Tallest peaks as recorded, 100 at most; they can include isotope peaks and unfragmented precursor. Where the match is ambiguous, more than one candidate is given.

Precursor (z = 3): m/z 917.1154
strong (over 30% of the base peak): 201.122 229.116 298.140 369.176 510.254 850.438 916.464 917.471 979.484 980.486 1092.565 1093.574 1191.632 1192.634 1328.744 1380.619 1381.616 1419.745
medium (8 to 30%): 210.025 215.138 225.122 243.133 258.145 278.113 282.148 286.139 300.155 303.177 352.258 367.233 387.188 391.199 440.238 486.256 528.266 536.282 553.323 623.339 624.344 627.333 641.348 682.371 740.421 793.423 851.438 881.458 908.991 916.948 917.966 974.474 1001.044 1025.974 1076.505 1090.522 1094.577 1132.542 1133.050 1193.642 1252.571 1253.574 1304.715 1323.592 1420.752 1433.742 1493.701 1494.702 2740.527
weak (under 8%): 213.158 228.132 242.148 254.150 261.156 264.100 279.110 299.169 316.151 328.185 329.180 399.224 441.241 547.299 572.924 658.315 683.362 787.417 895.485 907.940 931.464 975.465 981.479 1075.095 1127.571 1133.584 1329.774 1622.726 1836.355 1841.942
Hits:
  N[Deamidated]LSAVLTGIQEEIGAYDYEELHQR (prob. 99%)
Modifications: deamidation on N1 | Explained intensity: 30% | Backbone bonds with an ion: 14 of 23
Peaks accounted for: 303.177 -> y2+; 440.238 -> y3+; 553.323 -> y4+; 682.371 -> y5+; 974.474 -> y7+; 1252.571 -> y9+; 1323.592 -> y10+; 1380.619 -> y11+; 1493.701 -> y12+; 1622.726 -> y13+; 1132.542 -> y19++; 229.116 -> b2+; 316.151 -> b3+; 387.188 -> b4+; 486.256 -> b5+; 298.140 -> b3-H2O+; 369.176 -> b4-H2O+; 683.362 -> b7-NH3+; 201.122 -> a2+; 242.148 -> internal IGA; 258.145 -> internal SAV; 300.155 -> internal EIG; 441.241 -> y3+ M+1; 1133.050 -> y19++ M+1; 1253.574 -> y9+ M+1; 1381.616 -> y11+ M+1; 1494.702 -> y12+ M+1

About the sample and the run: The biological material was derived from Homo sapiens. Recorded for this sample: material: lung tissue; clinical group: lung adenocarcinoma tumor; method: nanoLC-MS/MS, Q Exactive Plus, data-dependent, label-free. Proteolysis was carried out with trypsin. Fragmentation used: HCD.